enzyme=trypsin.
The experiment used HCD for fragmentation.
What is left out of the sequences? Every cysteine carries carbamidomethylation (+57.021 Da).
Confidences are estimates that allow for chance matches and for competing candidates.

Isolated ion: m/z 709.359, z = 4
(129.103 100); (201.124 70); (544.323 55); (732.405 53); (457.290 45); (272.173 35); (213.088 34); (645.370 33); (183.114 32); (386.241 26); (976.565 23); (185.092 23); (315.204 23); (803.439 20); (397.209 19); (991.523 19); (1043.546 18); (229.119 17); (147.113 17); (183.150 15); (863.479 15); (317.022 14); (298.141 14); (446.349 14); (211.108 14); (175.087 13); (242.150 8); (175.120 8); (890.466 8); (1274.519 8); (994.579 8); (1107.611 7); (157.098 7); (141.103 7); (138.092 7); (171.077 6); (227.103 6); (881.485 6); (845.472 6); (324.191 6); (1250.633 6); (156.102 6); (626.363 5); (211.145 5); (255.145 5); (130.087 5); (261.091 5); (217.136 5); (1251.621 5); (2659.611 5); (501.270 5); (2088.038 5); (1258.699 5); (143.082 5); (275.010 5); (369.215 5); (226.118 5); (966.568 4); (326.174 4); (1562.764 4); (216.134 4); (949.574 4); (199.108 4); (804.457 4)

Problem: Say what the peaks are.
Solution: y1 (175.120) | a2 (201.124) | b2-H2O (211.108) | b2 (229.119) | internal LQ (242.150) | y2-NH3 (255.145) | y2 (272.173) | b3-H2O (324.191) | internal PASI (369.215) | y4 (457.290) | y5 (544.323) | b5 (626.363) | y6 (645.370) | y7 (732.405) | y8 (803.439) | b8-H2O (863.479) | b8 (881.485) | y9 (890.466) | b9-H2O (976.565) | y10 (991.523) | b9 (994.579)

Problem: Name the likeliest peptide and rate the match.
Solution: EVLQRPASIM[Oxidation]ESDKGWTSASTSGKPR
Posterior probability: 95%
Not ruled out: none close

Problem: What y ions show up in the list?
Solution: y1, y2, y4, y5, y6, y7, y8, y9 and y10.

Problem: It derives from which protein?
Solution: Parathyroid hormone/parathyroid hormone-related peptide receptor (PTH1R, Q03431), residues 54 to 79.

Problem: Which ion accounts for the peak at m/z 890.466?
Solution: For m/z 890.466, the assignment is y9: the last 9 residues (SASTSGKPR), charge 1+.